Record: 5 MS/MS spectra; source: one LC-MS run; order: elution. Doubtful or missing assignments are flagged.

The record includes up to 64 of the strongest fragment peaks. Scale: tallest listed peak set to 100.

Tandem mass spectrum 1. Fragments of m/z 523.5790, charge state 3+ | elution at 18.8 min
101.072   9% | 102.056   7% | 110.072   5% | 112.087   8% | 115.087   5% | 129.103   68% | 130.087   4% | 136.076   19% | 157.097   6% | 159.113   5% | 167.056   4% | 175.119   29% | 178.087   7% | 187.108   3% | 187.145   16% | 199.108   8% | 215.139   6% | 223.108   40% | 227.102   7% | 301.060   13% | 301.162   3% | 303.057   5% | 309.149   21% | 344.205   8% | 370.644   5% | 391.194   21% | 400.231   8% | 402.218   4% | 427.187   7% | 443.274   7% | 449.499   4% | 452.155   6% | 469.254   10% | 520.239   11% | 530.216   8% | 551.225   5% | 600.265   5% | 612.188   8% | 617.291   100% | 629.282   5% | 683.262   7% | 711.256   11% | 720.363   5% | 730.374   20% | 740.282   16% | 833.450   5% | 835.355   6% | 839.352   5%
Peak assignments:
| m/z | ion |
|---|---|
| 102.056 | Imm-E |
| 112.087 | Imm-R-NH3 |
| 129.103 | a2 |
| 157.097 | b2 |
| 175.119 | y1 |
| 199.108 | int PE-CO |
| 227.102 | int PE |
| 301.162 | int GSR |
| 309.149 | y5^2 |
| 391.194 | y3 |
| 400.231 | b4 |
| 402.218 | int C(cam)KL |
| 452.155 | int GSRC(triox) |
| 520.239 | y4 |
| 551.225 | b5 |
| 600.265 | y5-NH3 |
| 617.291 | y5 |
| 683.262 | a6 |
| 711.256 | b6 |
| 730.374 | y6 |
| 839.352 | b7 |
Putative IDs:
1. VGSRC(triox)C(cam)KLPESER (confidence 90%)

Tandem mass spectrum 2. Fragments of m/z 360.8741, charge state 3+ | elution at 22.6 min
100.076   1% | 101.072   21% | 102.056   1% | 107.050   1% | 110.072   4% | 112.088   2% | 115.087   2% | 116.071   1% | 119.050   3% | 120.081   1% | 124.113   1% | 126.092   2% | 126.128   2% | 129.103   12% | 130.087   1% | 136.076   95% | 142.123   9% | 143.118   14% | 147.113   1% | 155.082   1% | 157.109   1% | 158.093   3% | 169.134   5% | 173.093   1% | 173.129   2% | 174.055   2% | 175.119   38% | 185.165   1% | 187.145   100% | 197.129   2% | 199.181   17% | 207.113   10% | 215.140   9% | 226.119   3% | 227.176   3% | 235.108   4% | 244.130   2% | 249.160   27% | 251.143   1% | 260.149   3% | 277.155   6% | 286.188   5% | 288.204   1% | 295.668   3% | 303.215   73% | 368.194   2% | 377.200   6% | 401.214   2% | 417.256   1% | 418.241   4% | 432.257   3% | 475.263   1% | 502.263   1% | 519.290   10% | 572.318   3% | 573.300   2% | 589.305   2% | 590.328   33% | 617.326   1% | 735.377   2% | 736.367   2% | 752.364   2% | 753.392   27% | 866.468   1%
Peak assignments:
| m/z | ion |
|---|---|
| 112.088 | Imm-R-NH3 |
| 136.076 | Imm-Y |
| 155.082 | int AT-H2O |
| 157.109 | y1-H2O |
| 158.093 | y1-NH3 |
| 173.093 | int AT |
| 175.119 | y1 |
| 187.145 | a2 |
| 197.129 | b2-H2O |
| 199.181 | int LI-CO |
| 207.113 | int YA-CO |
| 215.140 | b2 |
| 227.176 | int LI |
| 235.108 | int YA |
| 244.130 | int N(deam)K |
| 249.160 | int IY-CO |
| 251.143 | y4-H2O^2 |
| 260.149 | y4^2 |
| 277.155 | int IY |
| 286.188 | y2-NH3 |
| 295.668 | y5^2 |
| 303.215 | y2 |
| 368.194 | y6-H2O^2 |
| 377.200 | y6^2 |
| 401.214 | y3-NH3 |
| 418.241 | y3 |
| 502.263 | y4-NH3 |
| 519.290 | y4 |
| 572.318 | y5-H2O |
| 573.300 | y5-NH3 |
| 590.328 | y5 |
| 735.377 | y6-H2O |
| 736.367 | y6-NH3 |
| 753.392 | y6 |
| 866.468 | y7 |
Putative IDs:
1. TLIYATN(deam)KR (confidence 99%)

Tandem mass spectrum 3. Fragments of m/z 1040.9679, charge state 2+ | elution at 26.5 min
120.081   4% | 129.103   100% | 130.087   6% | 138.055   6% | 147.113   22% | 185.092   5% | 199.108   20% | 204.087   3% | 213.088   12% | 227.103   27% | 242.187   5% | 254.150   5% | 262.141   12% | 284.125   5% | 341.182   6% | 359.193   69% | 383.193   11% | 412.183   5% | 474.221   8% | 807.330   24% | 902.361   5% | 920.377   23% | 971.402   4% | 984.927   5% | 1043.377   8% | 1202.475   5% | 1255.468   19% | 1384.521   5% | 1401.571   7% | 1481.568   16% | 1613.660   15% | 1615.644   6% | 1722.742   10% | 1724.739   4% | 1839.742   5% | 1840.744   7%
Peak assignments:
| m/z | ion |
|---|---|
| 120.081 | Imm-F |
| 129.103 | y1-H2O |
| 130.087 | y1-NH3 |
| 147.113 | y1 |
| 185.092 | int PD-CO |
| 199.108 | int PE-CO |
| 213.088 | int PD |
| 227.103 | int PE |
| 242.187 | b2 |
| 262.141 | y2 |
| 284.125 | int PDA |
| 341.182 | y3-H2O |
| 359.193 | y3 |
| 412.183 | int PDAQ |
| 474.221 | y4 |
| 807.330 | y14^2 |
| 920.377 | y16^2 |
| 971.402 | y8 |
| 1202.475 | y10 |
| 1401.571 | y12 |
| 1613.660 | y14 |
| 1722.742 | b15 |
| 1839.742 | y16 |
| 1840.744 | y16 iso1 |
Putative IDs:
1. LKPEPDAQC(cam)AAFQEDPDK and a sodium ion in place of a proton (+21.982 Da), position not fixed by the fragments (confidence 90%)

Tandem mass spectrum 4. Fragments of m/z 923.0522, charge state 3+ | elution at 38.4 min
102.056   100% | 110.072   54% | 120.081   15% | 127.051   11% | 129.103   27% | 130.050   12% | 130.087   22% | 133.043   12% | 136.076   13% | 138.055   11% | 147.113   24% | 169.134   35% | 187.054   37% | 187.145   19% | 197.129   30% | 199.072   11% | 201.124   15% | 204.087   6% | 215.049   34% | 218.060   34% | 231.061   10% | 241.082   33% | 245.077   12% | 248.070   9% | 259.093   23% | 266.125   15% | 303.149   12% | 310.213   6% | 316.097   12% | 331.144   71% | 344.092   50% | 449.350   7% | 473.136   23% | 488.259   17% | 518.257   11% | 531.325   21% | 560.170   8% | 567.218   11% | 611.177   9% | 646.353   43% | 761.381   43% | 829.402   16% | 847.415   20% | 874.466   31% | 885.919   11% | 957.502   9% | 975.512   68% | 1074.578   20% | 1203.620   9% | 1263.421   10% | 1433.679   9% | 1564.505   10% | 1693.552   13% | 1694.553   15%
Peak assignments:
| m/z | ion |
|---|---|
| 102.056 | Imm-E |
| 110.072 | Imm-H |
| 120.081 | Imm-F |
| 129.103 | y1-H2O |
| 130.087 | y1-NH3 |
| 133.043 | Imm-C(cam) |
| 147.113 | y1 |
| 187.054 | a2 |
| 201.124 | int VT |
| 215.049 | b2 |
| 231.061 | int DD |
| 241.082 | int EE-H2O |
| 245.077 | int DE |
| 248.070 | int SC(cam) |
| 259.093 | int EE |
| 266.125 | int HQ |
| 316.097 | a3 |
| 344.092 | b3 |
| 473.136 | b4 |
| 488.259 | y8^2 |
| 531.325 | y4 |
| 560.170 | b5 |
| 646.353 | y5 |
| 761.381 | y6 |
| 874.466 | y7 |
| 957.502 | y8-H2O |
| 975.512 | y8 |
| 1074.578 | y9 |
| 1203.620 | y10 |
| 1263.421 | b10 |
| 1433.679 | y12 |
| 1564.505 | b13 |
| 1693.552 | b14 |
| 1694.553 | b14 iso1 |
Putative IDs:
1. C(pyrocam)AEESC(cam)FMHQADDEVTLDDRLDK (confidence 75%)
2. something unlisted (confidence 25%)

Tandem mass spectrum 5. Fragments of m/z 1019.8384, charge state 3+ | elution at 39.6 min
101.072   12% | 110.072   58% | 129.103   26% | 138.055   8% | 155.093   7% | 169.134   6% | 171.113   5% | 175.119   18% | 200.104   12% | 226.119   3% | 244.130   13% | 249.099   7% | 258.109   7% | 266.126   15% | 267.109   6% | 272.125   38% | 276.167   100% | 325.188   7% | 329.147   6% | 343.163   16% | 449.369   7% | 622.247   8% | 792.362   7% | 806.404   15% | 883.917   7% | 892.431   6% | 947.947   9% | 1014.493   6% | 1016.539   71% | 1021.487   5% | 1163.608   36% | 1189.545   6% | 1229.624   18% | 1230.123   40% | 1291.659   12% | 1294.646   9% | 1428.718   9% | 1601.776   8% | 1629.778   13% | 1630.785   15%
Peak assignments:
| m/z | ion |
|---|---|
| 101.072 | Imm-Q |
| 110.072 | Imm-H |
| 171.113 | int VA |
| 175.119 | y1 |
| 200.104 | int AQ |
| 244.130 | a3 |
| 249.099 | int EH-H2O |
| 266.126 | int HQ |
| 267.109 | int EH |
| 272.125 | b3 |
| 276.167 | y2 |
| 325.188 | int PVQ |
| 343.163 | b4 |
| 622.247 | b6 |
| 806.404 | y8 |
| 883.917 | b17^2 |
| 947.947 | b18^2 |
| 1016.539 | y10 |
| 1021.487 | b19^2 |
| 1163.608 | y11 |
| 1189.545 | b12 |
| 1291.659 | y12 |
| 1428.718 | y13 |
| 1601.776 | a16 |
| 1629.778 | b16 |
| 1630.785 | b16 iso1 |
Putative IDs:
1. DGVAQEPVQVGSPTIEHQFPLGAVTSDTR with a sodium ion in place of a proton (+21.982 Da) (unlocalised) (confidence 40%)
2. something unlisted (confidence 60%)

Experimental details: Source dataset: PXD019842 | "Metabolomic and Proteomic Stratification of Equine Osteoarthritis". Organism(s): Equus caballus. Sample details: material: synovial fluid; extract: native (no depletion). For digestion, trypsin was used. Spectrometer: Q Exactive.